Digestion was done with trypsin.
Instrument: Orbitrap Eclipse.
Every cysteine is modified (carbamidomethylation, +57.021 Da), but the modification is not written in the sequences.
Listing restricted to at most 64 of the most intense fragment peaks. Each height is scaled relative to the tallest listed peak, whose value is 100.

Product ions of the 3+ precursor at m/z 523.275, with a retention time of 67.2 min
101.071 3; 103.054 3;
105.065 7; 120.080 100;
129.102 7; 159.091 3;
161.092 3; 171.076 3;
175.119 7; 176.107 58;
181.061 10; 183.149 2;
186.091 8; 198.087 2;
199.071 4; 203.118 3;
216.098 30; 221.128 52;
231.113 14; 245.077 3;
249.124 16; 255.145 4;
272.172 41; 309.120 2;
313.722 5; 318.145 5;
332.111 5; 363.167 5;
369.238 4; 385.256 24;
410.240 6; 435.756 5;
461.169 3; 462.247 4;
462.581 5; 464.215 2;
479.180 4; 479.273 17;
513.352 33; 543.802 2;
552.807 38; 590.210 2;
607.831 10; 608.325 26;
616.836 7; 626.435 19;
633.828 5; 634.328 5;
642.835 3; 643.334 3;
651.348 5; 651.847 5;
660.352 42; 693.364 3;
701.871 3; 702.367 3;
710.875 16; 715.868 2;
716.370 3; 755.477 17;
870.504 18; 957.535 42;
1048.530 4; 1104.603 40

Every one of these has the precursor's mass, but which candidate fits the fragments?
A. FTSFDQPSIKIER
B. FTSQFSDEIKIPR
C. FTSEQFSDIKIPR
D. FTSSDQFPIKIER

Option: B; peptide: FTSQFSDEIKIPR. Matched ions (b and y): 5 for A, 18 for B, 10 for C and 6 for D.

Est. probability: 99%
Peak assignments: 120.080 [immonium F] | 221.128 [a2] | 660.352 [y11++] | 957.535 [y8] | 272.172 [y2] | 1104.603 [y9] | 552.807 [y9++] | 513.352 [y4] | 216.098 [int(SQ)] | 608.325 [y10-NH3++] | 385.256 [y3] | 626.435 [y5] | 870.504 [y7] | 479.273 [y8++] | 755.477 [y6] | 710.875 [y12++] | 249.124 [b2] | 231.113 [b2-H2O] | 607.831 [y10-H2O++] | 175.119 [y1] | 616.836 [y10++] | 651.847 [y11-H2O++ isotope] | 318.145 [b3-H2O] | 363.167 [int(SQF)] | 332.111 [int(SDE)] | 435.756 [y7++] | 313.722 [y5++] | 651.348 [y11-H2O++] | 369.238 [y6-H2O++] | 479.180 [int(FSDE)] | 255.145 [y2-NH3] | 101.071 [immonium Q] | 702.367 [y12-NH3++] | 701.871 [y12-H2O++] | 245.077 [int(DE)] | 543.802 [y9-H2O++] | 198.087 [int(SQ-H2O)] | 464.215 [b4]